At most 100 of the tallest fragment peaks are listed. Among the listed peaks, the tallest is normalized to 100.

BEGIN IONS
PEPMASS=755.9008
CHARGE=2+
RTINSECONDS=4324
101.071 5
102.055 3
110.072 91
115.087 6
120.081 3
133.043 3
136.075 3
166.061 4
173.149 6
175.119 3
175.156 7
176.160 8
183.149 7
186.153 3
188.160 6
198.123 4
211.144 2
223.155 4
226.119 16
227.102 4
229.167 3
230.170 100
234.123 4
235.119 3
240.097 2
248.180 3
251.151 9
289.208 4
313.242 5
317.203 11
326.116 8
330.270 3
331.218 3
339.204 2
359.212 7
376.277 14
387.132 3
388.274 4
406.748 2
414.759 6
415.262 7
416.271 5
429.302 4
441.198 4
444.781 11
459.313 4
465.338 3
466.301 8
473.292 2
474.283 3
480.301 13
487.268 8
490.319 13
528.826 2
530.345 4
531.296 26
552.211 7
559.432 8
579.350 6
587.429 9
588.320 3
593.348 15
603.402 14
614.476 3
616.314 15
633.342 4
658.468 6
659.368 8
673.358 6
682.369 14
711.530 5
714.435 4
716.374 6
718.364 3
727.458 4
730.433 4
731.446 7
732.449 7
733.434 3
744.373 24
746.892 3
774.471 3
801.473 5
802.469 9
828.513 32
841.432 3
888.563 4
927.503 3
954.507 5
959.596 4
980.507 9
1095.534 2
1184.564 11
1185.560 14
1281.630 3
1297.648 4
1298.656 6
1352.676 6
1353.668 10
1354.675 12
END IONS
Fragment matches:
* 326.116 = y2 +C[+57.0215]F
* 552.211 = y4 +PE
* 980.507 = y6 +K[+229.1629]A
* 1095.534 = y7 +D
* 317.203 = b1 +[+229.1629]-S
* 416.271 = b2 +V
* 531.296 = b3 +D
* 888.563 = b4 +K[+229.1629]
* 444.781 = b4++
* 959.596 = b5 +A
* 480.301 = b5++
* 528.826 = b6++ +P
* 593.348 = b7++ +E
* 673.358 = b8++ +C[+57.0215]
* 289.208 = a1
* 388.274 = a2
* 746.892 = prec-H2O++
* 102.055 = imm. E
* 120.081 = imm. F
* 133.043 = imm. C(cam)
* 230.170 = tag ion
Rank 1: [+229.1629]-SVDK[+229.1629]APEC[+57.0215]F
Reliability: very high, 99%
Not ruled out: n/a
Modified residues: a TMT 6/10/11-plex tag on the N-terminus, a TMT 6/10/11-plex tag on K4 and carbamidomethylation on C8 | Chemical formula: C61[13C]8H109N13[15N]2O20S | Theoretical neutral mass: 1509.7903 Da | Share of listed intensity explained: 29% | Backbone bonds with an ion: 8 of 8 | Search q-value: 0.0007 | Order not fixed by the main ion series: none

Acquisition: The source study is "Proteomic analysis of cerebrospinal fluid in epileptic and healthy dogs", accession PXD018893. Origin (species): Canis lupus familiaris. Experimental condition: material: cerebrospinal fluid. Protease: trypsin. The instrument used was Q Exactive Plus.